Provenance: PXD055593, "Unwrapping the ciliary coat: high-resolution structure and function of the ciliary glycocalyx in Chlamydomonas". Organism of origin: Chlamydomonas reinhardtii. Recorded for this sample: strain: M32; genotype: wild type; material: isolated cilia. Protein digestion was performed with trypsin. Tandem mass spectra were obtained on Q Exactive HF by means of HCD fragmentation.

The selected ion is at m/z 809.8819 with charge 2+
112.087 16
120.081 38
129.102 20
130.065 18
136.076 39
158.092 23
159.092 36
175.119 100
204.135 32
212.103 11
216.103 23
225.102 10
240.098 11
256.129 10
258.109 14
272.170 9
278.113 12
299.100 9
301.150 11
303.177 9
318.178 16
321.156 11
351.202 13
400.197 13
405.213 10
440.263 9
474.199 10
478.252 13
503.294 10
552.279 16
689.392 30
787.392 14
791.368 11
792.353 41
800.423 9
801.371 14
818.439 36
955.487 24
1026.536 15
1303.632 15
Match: WEGGYAHESVSLGAR, firm, 99%
Modified residues: none
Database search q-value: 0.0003
Taxon: Chlamydomonas reinhardtii
Neutral mass: 1617.749 Da
Peptide ends: one end was not made by the enzyme
Fragment matches:
R-NH3 immonium 112.09
Y immonium 136.08
y1-NH3 158.09
W immonium 159.09
y1 175.12
internal-GGY 278.11
y3 303.18
y9²⁺ 478.25
y5 503.29
y7 689.39
y8-H2O 800.42
precursor-NH3²⁺ 801.37
y8 818.44
y9 955.49
y10 1026.54
y13 1303.63